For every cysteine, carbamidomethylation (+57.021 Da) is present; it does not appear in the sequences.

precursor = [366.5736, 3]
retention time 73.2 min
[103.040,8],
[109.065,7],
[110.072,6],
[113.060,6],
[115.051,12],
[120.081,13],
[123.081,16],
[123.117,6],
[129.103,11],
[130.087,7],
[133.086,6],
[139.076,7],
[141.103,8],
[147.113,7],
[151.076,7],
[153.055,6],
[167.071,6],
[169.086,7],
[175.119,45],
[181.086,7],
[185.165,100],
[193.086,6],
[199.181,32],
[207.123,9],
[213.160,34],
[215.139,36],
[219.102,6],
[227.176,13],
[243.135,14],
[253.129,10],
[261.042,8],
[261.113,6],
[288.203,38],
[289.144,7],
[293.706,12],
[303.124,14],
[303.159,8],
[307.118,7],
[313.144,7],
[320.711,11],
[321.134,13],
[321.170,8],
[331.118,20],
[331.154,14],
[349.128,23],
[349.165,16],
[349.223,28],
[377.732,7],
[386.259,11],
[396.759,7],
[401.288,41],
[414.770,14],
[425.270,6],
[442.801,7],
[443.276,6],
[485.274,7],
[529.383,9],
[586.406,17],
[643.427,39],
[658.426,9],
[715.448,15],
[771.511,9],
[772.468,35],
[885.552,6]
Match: VLLEK(gg)LLR [99%]
Mods: a diglycine remnant of ubiquitin on K5
Chemical formula: C50H92N14O13
Calculated monoisotopic mass: 1096.6968 Da
Mass error: +1.9 ppm
Bond coverage: 6 of 7
From protein: Fatty acyl-CoA reductase 1 (FAR1, Q8WVX9)
Position in protein: 25-32
Neutral mass: 1096.699 Da
Order not shown by the fragments: V1-L2
Fragment matches: y1 at 175.12; y2 at 288.20; y3 at 401.29; y4 at 643.43; y5 at 772.47; y6 at 885.55; y6++ at 443.28; b2 at 213.16; y5-H2O++ at 377.73; a2 at 185.17; LL-CO internal at 199.18; LE-CO internal at 215.14; LL internal at 227.18; LE internal at 243.14; LEK(gg) internal at 485.27

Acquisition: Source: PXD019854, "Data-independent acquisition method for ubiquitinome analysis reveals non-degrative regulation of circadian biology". Derived from Homo sapiens. Cleaved with trypsin. Spectra from Q Exactive, fragmentation method HCD.